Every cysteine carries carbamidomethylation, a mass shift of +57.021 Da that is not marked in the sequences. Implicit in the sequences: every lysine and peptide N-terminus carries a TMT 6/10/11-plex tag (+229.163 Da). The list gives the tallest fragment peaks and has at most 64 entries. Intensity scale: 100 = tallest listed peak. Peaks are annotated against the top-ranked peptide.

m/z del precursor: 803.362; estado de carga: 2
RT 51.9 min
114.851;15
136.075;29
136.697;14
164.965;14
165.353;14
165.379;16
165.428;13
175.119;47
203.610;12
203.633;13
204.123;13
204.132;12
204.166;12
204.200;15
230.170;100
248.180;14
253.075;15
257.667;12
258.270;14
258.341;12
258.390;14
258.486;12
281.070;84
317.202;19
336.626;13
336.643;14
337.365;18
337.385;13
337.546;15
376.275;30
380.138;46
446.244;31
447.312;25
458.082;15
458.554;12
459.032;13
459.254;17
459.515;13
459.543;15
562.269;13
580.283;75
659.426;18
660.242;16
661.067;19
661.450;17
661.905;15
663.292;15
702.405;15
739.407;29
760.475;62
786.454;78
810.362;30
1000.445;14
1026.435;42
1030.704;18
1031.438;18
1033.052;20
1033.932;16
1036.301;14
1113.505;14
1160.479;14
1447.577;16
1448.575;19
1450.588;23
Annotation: immonium Y at 136.075, y1 at 175.119, intact tag at 230.170, b1 at 317.202, b2 at 446.244, y4-H2O at 562.269, y4 at 580.283, b4 at 663.292, b5 at 810.362, y8 at 1000.445, b7 at 1026.435, y9 at 1160.479
Proposed sequence: SECGFTDQNYR
Chance of being right: 99%
Other candidates: none
Mods: only the fixed ones
Formula: C64[13C]4H101N18[15N]O24S
Theoretical neutral mass: 1604.7092 Da
Cleavages seen: 7 of 10
Taxon: Mus musculus
Order taken from the database: T6-D7, Q8-Y10

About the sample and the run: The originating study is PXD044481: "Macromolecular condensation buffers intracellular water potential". The sample comes from Mus musculus. The sample: material: primary lung fibroblasts; tmt channels: control, hypoosmotic, hyperosmotic, low temperature, high temperature (duplicates) mixed in one run. The digesting enzyme was trypsin. Instrument: Q Exactive (fragmentation by HCD).